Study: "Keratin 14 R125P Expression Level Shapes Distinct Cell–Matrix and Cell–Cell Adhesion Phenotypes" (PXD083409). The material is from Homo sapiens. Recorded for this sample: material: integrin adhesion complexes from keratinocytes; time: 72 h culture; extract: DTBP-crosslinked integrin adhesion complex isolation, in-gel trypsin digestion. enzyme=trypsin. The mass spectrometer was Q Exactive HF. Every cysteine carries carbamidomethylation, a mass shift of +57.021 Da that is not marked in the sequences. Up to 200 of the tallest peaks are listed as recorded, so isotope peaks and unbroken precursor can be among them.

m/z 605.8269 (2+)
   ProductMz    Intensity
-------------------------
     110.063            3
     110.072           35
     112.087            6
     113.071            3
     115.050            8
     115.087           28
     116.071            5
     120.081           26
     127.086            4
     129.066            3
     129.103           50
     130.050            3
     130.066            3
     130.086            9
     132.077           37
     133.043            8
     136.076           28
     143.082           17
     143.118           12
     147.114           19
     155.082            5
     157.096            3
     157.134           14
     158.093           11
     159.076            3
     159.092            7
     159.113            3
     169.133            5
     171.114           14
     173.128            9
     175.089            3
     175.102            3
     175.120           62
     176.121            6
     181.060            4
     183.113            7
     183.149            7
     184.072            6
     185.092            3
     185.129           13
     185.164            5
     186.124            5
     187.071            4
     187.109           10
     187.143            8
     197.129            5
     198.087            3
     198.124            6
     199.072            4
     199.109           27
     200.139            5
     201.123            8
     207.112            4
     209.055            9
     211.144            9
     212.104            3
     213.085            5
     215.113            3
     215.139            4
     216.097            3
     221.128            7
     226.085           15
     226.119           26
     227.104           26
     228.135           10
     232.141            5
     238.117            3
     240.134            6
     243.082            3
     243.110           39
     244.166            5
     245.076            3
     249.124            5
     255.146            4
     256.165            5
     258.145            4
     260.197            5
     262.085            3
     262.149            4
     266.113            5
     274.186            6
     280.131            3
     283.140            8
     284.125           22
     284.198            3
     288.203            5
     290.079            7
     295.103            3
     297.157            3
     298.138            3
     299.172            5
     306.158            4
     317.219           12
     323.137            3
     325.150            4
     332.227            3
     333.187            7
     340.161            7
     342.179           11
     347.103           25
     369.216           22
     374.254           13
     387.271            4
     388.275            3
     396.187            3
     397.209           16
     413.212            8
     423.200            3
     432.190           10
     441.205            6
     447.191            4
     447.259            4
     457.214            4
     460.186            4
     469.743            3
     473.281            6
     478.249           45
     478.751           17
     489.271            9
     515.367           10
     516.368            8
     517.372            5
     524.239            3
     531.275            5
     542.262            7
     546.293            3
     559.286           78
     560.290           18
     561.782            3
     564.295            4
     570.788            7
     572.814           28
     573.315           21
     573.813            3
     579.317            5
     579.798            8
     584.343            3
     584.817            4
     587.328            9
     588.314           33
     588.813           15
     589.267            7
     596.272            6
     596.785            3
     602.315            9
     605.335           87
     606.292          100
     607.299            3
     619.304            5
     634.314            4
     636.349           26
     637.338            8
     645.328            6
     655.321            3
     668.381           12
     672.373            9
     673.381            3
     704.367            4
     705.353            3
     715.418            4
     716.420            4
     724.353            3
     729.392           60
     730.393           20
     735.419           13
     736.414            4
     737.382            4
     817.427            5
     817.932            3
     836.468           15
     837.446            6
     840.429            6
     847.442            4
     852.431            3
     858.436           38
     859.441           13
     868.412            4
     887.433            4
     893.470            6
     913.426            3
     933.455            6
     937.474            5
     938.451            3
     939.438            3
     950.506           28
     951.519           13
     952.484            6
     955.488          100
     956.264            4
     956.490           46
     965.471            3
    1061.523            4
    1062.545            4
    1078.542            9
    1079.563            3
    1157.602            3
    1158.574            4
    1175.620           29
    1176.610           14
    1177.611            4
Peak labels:
112.087,imm. R-NH3
115.087,a2
143.082,b2
158.093,y1-NH3
175.120,y1
176.121,y1 iso1
256.165,b3
262.149,y2
266.113,PEG-H2O internal
280.131,PEA-H2O internal
284.125,PEG internal
298.138,PEA internal
333.187,y3
397.209,LPEG internal
478.249,y9 2+
478.751,y9 2+ iso1
542.262,y5-NH3
559.286,y5
560.290,y5 iso1
672.373,y6
673.381,y6 iso1
729.392,y7
730.393,y7 iso1
840.429,y8-H2O
858.436,y8
859.441,y8 iso1
937.474,y9-H2O
955.488,y9
956.490,y9 iso1
Peptide matches:
  AALPEGLPEASR (prob. 99%)
Modified residues: none
Formula: C52H87N15O18
Calculated mass: 1209.6354 Da
Matched intensity: 30%
Backbone bonds with an ion: 9 of 11
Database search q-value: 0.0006
Protein match: Growth/differentiation factor 15 (GDF15, Q99988)
Taxon: Homo sapiens
Precursor neutral mass: 1209.639 Da
Residues whose order the peaks leave open: P8-E9